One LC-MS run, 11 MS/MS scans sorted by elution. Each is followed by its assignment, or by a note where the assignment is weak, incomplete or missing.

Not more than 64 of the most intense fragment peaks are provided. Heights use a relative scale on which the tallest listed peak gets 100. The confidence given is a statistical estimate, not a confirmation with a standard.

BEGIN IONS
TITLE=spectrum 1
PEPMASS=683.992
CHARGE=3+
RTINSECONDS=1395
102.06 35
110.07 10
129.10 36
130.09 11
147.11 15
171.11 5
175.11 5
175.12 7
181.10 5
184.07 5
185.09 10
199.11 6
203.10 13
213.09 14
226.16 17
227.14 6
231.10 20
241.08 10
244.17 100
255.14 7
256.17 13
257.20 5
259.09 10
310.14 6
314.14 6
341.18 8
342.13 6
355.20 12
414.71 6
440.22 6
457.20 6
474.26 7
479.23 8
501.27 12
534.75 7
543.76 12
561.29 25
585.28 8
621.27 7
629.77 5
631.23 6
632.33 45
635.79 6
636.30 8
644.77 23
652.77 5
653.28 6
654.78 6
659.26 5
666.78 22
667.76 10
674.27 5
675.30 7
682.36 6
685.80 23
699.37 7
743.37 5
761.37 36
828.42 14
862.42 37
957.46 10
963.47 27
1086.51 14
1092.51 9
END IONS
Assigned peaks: y2 (244.17) | y6 (632.33) | y8 (862.42) | y7 (761.37) | b2++ (129.10) | immonium E (102.06) | y9 (963.47) | y5 (561.29) | internal-TE (231.10) | y2-H2O (226.16) | y1 (147.11) | b7 (828.42) | internal-TE-H2O (213.09) | b9 (1086.51) | internal-TT (203.10) | b4 (501.27) | b9++ (543.76) | b3-NH3 (355.20) | y1-NH3 (130.09) | internal-EE (259.09) | internal-EE-H2O (241.08) | internal-TT-H2O (185.09) | b8 (957.46) | y10 (1092.51) | b8++ (479.23) | b11-NH3++ (636.30) | b10-H2O++ (585.28) | b6-H2O++ (341.18) | y4 (474.26) | b6 (699.37) | b9-H2O++ (534.75) | y2-NH3 (227.14) | b11-H2O++ (635.79) | internal-PT (199.11) | b7++ (414.71) | internal-DEP (342.13) | internal-EPTE (457.20) | internal-PT-CO (171.11) | y7-H2O (743.37) | b2 (257.20) | internal-TT-CO (175.11) | internal-PT-H2O (181.10)
Suggested sequence: KKDEPTEEETTEASTEPK at M+1
Probability correct: 99%
Calculated mass: 2047.9433 Da
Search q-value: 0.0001

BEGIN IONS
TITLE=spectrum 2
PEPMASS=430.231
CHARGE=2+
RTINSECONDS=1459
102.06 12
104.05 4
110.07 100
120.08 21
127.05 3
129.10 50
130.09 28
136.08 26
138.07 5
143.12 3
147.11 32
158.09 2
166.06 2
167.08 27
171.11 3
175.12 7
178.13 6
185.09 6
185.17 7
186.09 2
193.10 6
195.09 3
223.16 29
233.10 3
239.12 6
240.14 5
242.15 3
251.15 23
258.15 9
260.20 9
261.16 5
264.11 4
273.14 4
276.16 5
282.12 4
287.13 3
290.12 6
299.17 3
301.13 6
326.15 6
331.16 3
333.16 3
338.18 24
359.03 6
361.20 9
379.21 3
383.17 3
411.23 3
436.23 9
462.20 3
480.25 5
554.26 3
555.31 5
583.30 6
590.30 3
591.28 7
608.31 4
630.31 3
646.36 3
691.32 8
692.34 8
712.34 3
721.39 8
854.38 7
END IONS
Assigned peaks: immonium H (110.07) | y1-H2O (129.10) | y1 (147.11) | a2 (223.16) | y1-NH3 (130.09) | b2 (251.15) | immonium F (120.08) | immonium E (102.06) | y2-H2O (258.15) | y6++ (361.20) | b4 (436.23) | y6 (721.39) | y5-NH3 (591.28) | b5 (583.30) | y4 (480.25) | y2 (276.16) | y5 (608.31) | y5-H2O (590.30) | internal-LQ (242.15) | b6 (712.34) | internal-QGF (333.16) | internal-QGFE (462.20) | internal-LQG (299.17) | b3 (379.21) | internal-QG-CO (158.09) | internal-QG (186.09)
Suggested sequence: HLQGFEK at M+1
Probability correct: 99%
Calculated mass: 857.4396 Da
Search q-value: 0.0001

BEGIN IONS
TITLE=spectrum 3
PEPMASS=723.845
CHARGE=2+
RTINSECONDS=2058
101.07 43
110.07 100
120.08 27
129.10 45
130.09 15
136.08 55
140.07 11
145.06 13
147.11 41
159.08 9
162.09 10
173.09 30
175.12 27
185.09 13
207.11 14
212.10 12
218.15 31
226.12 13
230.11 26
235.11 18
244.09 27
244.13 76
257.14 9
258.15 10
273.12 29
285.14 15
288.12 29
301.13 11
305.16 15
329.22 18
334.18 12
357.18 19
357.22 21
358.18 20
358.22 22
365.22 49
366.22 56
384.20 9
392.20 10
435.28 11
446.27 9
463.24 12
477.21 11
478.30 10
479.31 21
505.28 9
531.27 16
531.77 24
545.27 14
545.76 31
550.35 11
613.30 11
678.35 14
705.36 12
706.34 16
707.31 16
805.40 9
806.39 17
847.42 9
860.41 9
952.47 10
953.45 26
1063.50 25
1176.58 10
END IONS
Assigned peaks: immonium H (110.07) | immonium Y (136.08) | a1 (101.07) | b9-NH3++ (545.76) | immonium F (120.08) | b2 (230.11) | b8-NH3 (953.45) | b7-NH3 (806.39) | b6-NH3 (707.31) | b9-H2O++ (545.27) | b2-H2O (212.10) | y4 (477.21) | b8-H2O (952.47) | y2-H2O (159.08) | internal-HVF (384.20) | y7 (860.41) | b7-H2O (805.40)
Suggested sequence: QTTQQHVFHYAS
Probability correct: 35%

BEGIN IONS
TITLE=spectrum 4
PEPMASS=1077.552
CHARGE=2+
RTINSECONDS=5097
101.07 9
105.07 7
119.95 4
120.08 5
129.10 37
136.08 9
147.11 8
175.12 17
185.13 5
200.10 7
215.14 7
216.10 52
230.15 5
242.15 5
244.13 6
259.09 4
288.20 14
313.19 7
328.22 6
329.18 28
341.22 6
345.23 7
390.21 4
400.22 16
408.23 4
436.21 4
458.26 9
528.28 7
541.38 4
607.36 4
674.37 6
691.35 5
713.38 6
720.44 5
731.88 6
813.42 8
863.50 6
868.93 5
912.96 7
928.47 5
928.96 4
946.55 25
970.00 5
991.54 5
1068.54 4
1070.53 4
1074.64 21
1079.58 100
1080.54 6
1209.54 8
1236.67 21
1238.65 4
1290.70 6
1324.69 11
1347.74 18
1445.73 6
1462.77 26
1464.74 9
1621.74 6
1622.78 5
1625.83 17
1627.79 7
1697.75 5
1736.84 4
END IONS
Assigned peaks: b2 (216.10) | b3 (329.18) | y13 (1462.77) | y8 (946.55) | y9 (1074.64) | y12 (1347.74) | y1 (175.12) | y14 (1625.83) | b4 (400.22) | y2 (288.20) | immonium Y (136.08) | immonium Q (101.07) | y14++ (813.42) | y16++ (912.96) | b5 (528.28) | internal-QLA (313.19) | y3 (345.23) | internal-AQ (200.10) | y11 (1290.70) | y12++ (674.37) | y13++ (731.88) | internal-DK (244.13) | y13-NH3 (1445.73) | y6 (720.44) | internal-LA (185.13) | internal-QL (242.15) | b6 (691.35) | y15-NH3++ (868.93) | precursor-NH3++ (1068.54) | y15-NH3 (1736.84) | y5 (607.36)
Suggested sequence: SQLAQYN(deam)GTDKPELYVGIR at M+1
Probability correct: 90%
Calculated mass: 2152.0800 Da

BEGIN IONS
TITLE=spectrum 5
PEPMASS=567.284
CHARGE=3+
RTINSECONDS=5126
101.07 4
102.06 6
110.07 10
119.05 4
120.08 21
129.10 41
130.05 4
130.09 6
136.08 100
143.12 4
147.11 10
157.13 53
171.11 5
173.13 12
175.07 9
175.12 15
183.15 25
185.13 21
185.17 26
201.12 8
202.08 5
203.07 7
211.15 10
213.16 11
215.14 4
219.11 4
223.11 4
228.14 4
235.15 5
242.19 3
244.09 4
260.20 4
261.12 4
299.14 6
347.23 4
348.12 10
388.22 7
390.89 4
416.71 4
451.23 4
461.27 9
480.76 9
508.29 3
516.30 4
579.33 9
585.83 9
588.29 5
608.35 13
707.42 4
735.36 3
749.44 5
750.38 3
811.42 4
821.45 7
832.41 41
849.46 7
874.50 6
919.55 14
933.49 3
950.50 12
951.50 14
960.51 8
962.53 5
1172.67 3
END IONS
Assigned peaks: immonium Y (136.08) | y6 (832.41) | immonium F (120.08) | y1 (175.12) | b3-H2O (348.12) | immonium H (110.07) | y7++ (480.76) | a2 (175.07) | y9++ (585.83) | y7 (960.51) | b2 (203.07) | immonium E (102.06) | y4 (588.29) | y6++ (416.71) | y3 (451.23) | y5 (735.36)
Suggested sequence: DSYYPIKPFHFER at M+1
Probability correct: 99%
Calculated mass: 1697.8202 Da
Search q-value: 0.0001

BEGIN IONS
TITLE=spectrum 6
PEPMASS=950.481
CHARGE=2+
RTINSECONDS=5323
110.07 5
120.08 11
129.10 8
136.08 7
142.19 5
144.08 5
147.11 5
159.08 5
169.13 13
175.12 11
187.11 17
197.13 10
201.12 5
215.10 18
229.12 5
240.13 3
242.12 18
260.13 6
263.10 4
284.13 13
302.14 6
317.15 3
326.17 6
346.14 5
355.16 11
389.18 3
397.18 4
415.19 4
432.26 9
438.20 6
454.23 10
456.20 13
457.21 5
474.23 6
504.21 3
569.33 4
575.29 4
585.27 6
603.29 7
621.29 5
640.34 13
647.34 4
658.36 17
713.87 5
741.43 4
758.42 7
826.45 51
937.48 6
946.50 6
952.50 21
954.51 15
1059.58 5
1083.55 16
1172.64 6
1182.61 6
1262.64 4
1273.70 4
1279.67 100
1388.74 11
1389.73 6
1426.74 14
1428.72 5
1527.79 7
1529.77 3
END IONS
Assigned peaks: y12 (1279.67) | y8 (826.45) | b2 (215.10) | internal-SAT-H2O (242.12) | y6 (658.36) | a2 (187.11) | y10 (1083.55) | y9 (954.51) | y13 (1426.74) | b3-H2O (284.13) | y12++ (640.34) | internal-PV-CO (169.13) | b4-H2O (355.16) | immonium F (120.08) | y1 (175.12) | internal-PV (197.13) | internal-PVEQ (454.23) | y4 (432.26) | y14 (1527.79) | b6-H2O (603.29) | b5 (474.23) | internal-SAT (260.13) | y9-NH3 (937.48) | b3 (302.14) | internal-PVE (326.17) | y11 (1182.61) | internal-SA (159.08) | internal-VE-CO (201.12) | internal-VE (229.12) | y13++ (713.87) | b6 (621.29) | y12-NH3 (1262.64)
Suggested sequence: DVSATFPVEQPAPESGLR
Probability correct: 99%
Calculated mass: 1898.9374 Da
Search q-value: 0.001

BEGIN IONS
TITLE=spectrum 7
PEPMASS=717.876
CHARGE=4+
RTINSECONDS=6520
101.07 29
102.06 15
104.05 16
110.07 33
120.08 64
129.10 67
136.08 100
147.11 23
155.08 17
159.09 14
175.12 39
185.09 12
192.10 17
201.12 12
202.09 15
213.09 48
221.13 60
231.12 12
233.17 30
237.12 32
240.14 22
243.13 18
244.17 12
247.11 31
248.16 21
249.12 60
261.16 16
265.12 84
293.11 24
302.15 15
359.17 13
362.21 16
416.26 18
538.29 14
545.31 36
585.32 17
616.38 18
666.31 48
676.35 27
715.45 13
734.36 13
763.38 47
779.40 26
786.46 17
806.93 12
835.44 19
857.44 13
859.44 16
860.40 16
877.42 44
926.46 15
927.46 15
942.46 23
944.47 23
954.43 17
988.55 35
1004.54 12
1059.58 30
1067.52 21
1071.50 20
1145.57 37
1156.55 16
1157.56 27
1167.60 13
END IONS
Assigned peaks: immonium Y (136.08) | a2 (265.12) | y1-H2O (129.10) | y10 (1145.57) | immonium H (110.07) | immonium Q (101.07) | b2 (293.11) | y1 (147.11) | y2 (248.16) | b10-H2O (1067.52) | y15++ (835.44) | b9-H2O (954.43) | a1 (102.06) | y14+++ (538.29) | y6-NH3++ (359.17) | y6 (734.36) | y14++ (806.93)
Suggested sequence: EYLSGVHEGLLGPLEKPQSVIDEETK at M+1
Probability correct: 90%
Calculated mass: 2866.4600 Da
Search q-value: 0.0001

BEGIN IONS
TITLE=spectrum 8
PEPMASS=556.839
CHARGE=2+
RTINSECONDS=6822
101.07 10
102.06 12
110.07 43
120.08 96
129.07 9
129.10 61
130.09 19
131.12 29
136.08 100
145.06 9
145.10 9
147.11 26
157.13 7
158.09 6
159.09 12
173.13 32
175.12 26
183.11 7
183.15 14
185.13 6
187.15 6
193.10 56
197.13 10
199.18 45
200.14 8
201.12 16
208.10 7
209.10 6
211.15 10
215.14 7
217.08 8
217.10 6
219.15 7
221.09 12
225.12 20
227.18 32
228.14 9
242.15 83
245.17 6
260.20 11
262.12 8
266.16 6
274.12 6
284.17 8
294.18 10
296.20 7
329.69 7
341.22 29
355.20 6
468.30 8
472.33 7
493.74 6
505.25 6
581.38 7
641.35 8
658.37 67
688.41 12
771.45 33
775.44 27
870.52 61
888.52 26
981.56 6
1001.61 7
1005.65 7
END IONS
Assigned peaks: b2 (242.15) | y5 (658.37) | y7 (870.52) | y6 (771.45) | b3 (341.22) | y1 (175.12) | b2-NH3 (225.12) | immonium W (159.09) | immonium Q (101.07) | y5-NH3 (641.35) | y5++ (329.69) | y1-NH3 (158.09) | y8-NH3 (981.56)
Suggested sequence: IQVLPISWR at M+1
Probability correct: 98%
Calculated mass: 1110.6550 Da
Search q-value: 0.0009

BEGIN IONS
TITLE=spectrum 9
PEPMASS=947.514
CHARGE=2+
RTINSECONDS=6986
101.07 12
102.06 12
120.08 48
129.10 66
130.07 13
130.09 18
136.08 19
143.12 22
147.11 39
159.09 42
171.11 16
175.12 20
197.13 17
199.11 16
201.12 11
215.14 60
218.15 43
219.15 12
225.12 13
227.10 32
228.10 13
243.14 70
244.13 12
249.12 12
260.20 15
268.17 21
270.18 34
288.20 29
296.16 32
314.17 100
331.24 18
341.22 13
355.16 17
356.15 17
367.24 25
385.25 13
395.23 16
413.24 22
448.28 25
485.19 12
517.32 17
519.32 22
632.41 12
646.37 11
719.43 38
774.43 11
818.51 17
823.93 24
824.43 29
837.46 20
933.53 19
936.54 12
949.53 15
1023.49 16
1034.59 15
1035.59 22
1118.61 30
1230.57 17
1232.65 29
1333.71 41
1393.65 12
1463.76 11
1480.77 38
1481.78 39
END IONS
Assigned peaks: b3 (314.17) | b2 (243.14) | y1-H2O (129.10) | a2 (215.14) | immonium F (120.08) | y13 (1333.71) | y1 (147.11) | y14 M+1 (1481.78) | y14 (1480.77) | y7 (719.43) | b3-H2O (296.16) | y11 (1118.61) | y12 (1232.65) | y4 (448.28) | y5 (519.32) | internal-AV-CO (143.12) | b4 (413.24) | y9 (933.53) | y1-NH3 (130.09) | y8 (818.51) | internal-AV (171.11) | b4-H2O (395.23) | y2 (260.20) | a4 (385.25) | b2-H2O (225.12) | a1 (102.06) | internal-FT (249.12) | immonium Q (101.07) | y6 (632.41) | y14-NH3 (1463.76) | internal-SL (201.12)
Suggested sequence: ELAVFTNGQDVSLASTLK at M+1
Probability correct: 99%
Calculated mass: 1891.9891 Da
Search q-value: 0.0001

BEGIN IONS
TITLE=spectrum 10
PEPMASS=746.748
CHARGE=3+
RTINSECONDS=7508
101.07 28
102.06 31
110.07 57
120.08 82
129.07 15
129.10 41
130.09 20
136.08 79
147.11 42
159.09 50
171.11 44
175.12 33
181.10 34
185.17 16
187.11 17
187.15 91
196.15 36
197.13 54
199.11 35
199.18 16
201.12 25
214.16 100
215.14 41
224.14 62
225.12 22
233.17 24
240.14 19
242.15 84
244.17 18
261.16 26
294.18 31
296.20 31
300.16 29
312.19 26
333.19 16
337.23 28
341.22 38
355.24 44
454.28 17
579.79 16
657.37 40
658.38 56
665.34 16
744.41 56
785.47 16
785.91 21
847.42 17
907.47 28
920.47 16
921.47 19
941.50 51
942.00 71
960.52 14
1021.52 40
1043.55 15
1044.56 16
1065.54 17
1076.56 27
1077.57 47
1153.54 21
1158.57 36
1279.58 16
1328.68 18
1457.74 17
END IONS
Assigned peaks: a2 (214.16) | b2 (242.15) | immonium Y (136.08) | y17++ M+1 (942.00) | b2-H2O (224.14) | immonium H (110.07) | y7 (744.41) | y17++ (941.50) | b3 (355.24) | y9 (1021.52) | y10 (1158.57) | y1 (175.12) | internal-IPT-H2O (294.18) | immonium E (102.06) | internal-IEG (300.16) | a1 (101.07) | y8 (907.47) | b3-H2O (337.23) | internal-IPT (312.19) | b2-NH3 (225.12) | y14++ (785.91) | y12 (1328.68) | y13 (1457.74) | y3 (333.19) | y10++ (579.79)
Suggested sequence: QLIPTIIEGLHNYPNSISAR at M+2
Probability correct: 99%
Calculated mass: 2235.2012 Da
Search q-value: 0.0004

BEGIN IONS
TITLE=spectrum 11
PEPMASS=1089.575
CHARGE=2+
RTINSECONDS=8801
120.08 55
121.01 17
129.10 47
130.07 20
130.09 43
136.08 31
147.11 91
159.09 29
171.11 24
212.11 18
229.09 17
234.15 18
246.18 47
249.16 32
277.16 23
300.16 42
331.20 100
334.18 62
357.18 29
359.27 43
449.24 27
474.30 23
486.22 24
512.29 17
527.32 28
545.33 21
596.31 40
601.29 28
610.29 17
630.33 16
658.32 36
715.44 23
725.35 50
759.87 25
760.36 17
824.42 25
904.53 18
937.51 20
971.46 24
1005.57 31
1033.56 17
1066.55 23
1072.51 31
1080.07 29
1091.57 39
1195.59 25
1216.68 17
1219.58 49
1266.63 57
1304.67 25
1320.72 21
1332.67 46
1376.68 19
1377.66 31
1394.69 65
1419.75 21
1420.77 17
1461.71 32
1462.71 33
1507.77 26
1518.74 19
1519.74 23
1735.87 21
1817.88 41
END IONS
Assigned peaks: y1 (147.11) | immonium F (120.08) | b11 (1219.58) | y1-H2O (129.10) | y2 (246.18) | b12 (1332.67) | y1-NH3 (130.09) | y3 (359.27) | internal-IEG (300.16) | b17 (1817.88) | b12-NH3++ (658.32) | b13 M+1 (1462.71) | b13 (1461.71) | b10 (1072.51) | precursor-NH3++ (1080.07) | b11-H2O++ (601.29) | y5-H2O (527.32) | b14++ (759.87) | a12 (1304.67) | b9 (971.46) | y7 (715.44) | b14 M+1 (1519.74) | y4 (474.30) | y5 (545.33) | b14 (1518.74) | b11++ (610.29)
Suggested sequence: RAESLNGNETFIEGLADLVK at M+2
Probability correct: 99%
Calculated mass: 2175.1172 Da
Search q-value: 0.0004

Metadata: Species sampled: Candida albicans. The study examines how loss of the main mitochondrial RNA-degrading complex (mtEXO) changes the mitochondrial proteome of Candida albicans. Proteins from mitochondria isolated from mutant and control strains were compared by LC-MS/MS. Sample details: material: isolated mitochondria; extract: FASP trypsin digest. The enzyme used for digestion was trypsin. Data were collected with HCD fragmentation on LTQ Orbitrap Elite.